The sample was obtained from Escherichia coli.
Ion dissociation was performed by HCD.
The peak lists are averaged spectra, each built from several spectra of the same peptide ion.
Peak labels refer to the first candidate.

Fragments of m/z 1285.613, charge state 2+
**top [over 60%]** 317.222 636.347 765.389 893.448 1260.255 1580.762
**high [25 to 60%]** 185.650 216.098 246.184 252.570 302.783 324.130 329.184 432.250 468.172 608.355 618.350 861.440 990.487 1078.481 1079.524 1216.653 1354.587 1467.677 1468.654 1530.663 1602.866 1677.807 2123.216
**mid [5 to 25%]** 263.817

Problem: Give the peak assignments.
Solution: 246.18: y2 +VK | 317.22: y3 +A | 432.25: y4 +D | 618.35: y6 +SV | 861.44: y8 +EN | 990.49: y9 +E | 1216.65: y11 +LL | 1677.81: y14 +WCD[+57.0215] | 216.10: b2 +NT | 329.18: b3 +L | 636.35: b5 +LH[+57.0215] | 765.39: b6 +E | 893.45: b7 +Q | 1079.52: b8 +W | 1354.59: b10 +CD[+57.0215] | 1467.68: b11 +L | 1580.76: b12 +L | 608.36: a5 | 324.13: internal H[+57.0215]E

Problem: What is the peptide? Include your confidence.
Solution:
* NTLLH[+57.0215]EQWCD[+57.0215]LLEENSVDAVK, firm, 98%

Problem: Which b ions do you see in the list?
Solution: b2, b3, b5, b6, b7, b8, b10, b11 and b12.

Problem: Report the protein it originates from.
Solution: DNA-directed RNA polymerase subunit beta' (rpoC, P0A8T7), residues 861 to 881.

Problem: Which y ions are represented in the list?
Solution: y2, y3, y4, y6, y8, y9, y11 and y14.